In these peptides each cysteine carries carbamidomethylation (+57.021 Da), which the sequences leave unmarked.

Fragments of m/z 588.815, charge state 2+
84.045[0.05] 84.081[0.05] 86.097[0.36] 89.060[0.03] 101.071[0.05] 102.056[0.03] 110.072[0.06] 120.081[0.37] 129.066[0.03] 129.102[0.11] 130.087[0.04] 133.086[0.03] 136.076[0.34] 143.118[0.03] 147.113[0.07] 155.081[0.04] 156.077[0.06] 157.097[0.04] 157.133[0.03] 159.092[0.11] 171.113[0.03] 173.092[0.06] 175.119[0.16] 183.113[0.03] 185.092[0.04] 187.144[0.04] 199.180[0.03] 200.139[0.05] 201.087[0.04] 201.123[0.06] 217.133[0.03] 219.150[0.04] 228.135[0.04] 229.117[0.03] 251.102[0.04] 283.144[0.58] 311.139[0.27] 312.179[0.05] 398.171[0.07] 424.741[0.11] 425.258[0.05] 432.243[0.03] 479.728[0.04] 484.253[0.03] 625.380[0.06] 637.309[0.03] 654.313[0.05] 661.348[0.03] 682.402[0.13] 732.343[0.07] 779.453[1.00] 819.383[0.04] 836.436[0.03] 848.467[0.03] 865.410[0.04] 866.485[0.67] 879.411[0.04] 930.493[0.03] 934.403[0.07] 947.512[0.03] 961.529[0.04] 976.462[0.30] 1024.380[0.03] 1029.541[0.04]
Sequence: FYSPGSLLHR
Match probability: 99%
Close rivals: n/a
Mods: none; Molecular formula: C55H81N15O14; Calculated monoisotopic mass: 1175.6087 Da; Bond coverage: 8 of 9; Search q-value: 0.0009; Neutral mass: 1175.615 Da; Stretches of unproven order: S6-L7
Assigned peaks:
ion	m/z
y(1)	175.119
y(2)	312.179
y(3)	425.258
y(5)	625.380
y(6)	682.402
y(7)	779.453
y(8)	866.485
y(9)	1029.541
b(2)	311.139
b(3)	398.171
y(8)-18	848.467
y(8)-18^2	424.741
a(2)	283.144
int. PG	155.081
int. SP-28	157.097
int. SL-18	183.113
int. SP	185.092
int. SL	201.123
int. YS	251.102
immonium L/I	86.097
immonium H	110.072
immonium F	120.081
immonium Y	136.076

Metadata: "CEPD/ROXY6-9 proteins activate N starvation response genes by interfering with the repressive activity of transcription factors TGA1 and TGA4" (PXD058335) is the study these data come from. The sample was obtained from Arabidopsis thaliana. Proximity labeling (TurboID) was used to identify proteins near the glutaredoxin-like protein ROXY9/CEPD in Arabidopsis roots, to understand how CEPDs activate nitrogen starvation response genes through TGA1/TGA4 transcription factors. Roots from UBQ10:HA2-TurboID-ROXY9 lines (cepd quadruple mutant background) and a UBQ10:HA2-TurboID control line, grown under full-nutrition or full-to-low nitrogen transfer regimes, were biotin-labeled in 4 independent experiments. Sample details: strain: Col-0; material: root; treatment: biotin 150 µM, 1 h; extract: streptavidin pull-down of biotinylated proteins. Protein cleavage by trypsin. MS used: Q Exactive HF. Fragment m/z values are singly charged equivalents where a charge could be assigned, and as recorded otherwise.